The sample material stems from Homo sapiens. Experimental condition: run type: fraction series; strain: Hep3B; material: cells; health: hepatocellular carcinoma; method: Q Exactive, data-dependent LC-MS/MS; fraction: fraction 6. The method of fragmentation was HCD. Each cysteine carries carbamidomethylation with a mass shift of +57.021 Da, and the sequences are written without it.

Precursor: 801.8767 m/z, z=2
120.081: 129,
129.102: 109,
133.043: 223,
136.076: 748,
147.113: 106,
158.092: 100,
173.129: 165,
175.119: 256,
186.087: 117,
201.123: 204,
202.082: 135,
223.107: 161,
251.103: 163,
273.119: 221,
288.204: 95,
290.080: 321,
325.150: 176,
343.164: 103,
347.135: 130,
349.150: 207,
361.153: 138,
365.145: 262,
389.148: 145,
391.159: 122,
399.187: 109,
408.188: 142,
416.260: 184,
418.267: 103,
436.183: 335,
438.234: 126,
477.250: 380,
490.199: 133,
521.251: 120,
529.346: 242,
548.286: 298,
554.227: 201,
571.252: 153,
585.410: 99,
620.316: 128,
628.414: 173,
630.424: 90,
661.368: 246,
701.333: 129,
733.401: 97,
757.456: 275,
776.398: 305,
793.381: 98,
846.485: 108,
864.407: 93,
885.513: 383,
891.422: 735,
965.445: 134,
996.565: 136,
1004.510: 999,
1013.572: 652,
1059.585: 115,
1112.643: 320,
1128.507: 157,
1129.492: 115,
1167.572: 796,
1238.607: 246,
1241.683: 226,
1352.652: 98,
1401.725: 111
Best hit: YSNAYLN[+0.9840]DLAGCIK
Reliability: high, 99%
Mods: deamidation on N7
Calculated monoisotopic mass: 1601.7396 Da
Precursor error: -0.4 ppm
Share of listed intensity explained: 51%
Protein match: Aldehyde dehydrogenase 1A1 (ALDH1A1, P00352)
Order not shown by the fragments: Y1-S2, G11-I13
Identified fragments:
mz,ion
129.102,y1-H2O
133.043,imm. C(cam)
136.076,imm. Y
147.113,y1
158.092,internal NA-CO
186.087,internal NA
202.082,internal SN
223.107,a2
251.103,b2
273.119,internal SNA
347.135,b3-H2O
349.150,internal NAY
365.145,b3
408.188,a4
436.183,b4
477.250,y4
548.286,y5
661.368,y6
776.398,y7
891.422,y8
1004.510,y9
1167.572,y10
1238.607,y11
1352.652,y12
Probable co-eluting peptide: SLCEVQQEVLQLR [z=2] - y1 175.119, b2 201.123, y2 288.204, b3 361.153, y3 416.260, b4 490.199, y4 529.346, y5 628.414, y6 757.456, y7 885.513, y8 1013.572, y9 1112.643, y10 1241.683, y11 1401.725